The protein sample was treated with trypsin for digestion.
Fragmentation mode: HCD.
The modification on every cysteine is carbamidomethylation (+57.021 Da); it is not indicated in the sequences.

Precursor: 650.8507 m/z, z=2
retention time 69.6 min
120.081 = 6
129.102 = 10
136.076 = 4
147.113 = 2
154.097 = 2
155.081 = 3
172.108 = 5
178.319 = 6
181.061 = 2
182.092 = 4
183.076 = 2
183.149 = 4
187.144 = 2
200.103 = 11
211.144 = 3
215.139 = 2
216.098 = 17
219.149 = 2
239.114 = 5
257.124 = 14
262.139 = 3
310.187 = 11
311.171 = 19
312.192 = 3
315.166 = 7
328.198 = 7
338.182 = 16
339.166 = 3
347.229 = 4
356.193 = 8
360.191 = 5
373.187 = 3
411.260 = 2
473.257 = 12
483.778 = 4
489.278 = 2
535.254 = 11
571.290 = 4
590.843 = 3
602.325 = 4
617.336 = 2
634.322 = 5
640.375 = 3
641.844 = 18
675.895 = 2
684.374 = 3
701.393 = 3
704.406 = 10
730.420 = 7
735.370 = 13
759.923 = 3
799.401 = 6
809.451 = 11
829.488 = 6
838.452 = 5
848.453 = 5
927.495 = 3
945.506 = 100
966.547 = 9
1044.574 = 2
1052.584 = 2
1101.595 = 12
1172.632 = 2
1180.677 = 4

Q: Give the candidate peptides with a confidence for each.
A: QAGVPLTVCIDK
Match confidence: 99%

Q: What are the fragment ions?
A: 945.506: y8; 641.844: prec-H2O++; 338.182: b4-H2O; 257.124: b3; 735.370: y6; 473.257: y8++; 1101.595: y10; 535.254: y4; 200.103: b2; 129.102: y1-H2O; 356.193: b4; 328.198: a4; 172.108: a2; 239.114: b3-H2O; 634.322: y5; 848.453: y7; 571.290: internal-PLTVC; 183.149: internal-PL-CO; 182.092: b2-H2O; 339.166: b4-NH3; 927.495: y8-H2O; 684.374: internal-PLTVCI; 373.187: internal-VCI; 211.144: internal-PL; 262.139: y2; 312.192: internal-PLT; 1172.632: y11; 183.076: b2-NH3; 187.144: internal-LT-CO; 147.113: y1; 215.139: internal-LT; 411.260: internal-VPLT; 1044.574: y9
Likely also present: SQVFSTADDNQGAVTIHVLQGERK [z=4] - 216.098: b2; 315.166: b3; 489.278: y4; 617.336: y5; 730.420: y6; 829.488: y7; 966.547: y8; 1180.677: y10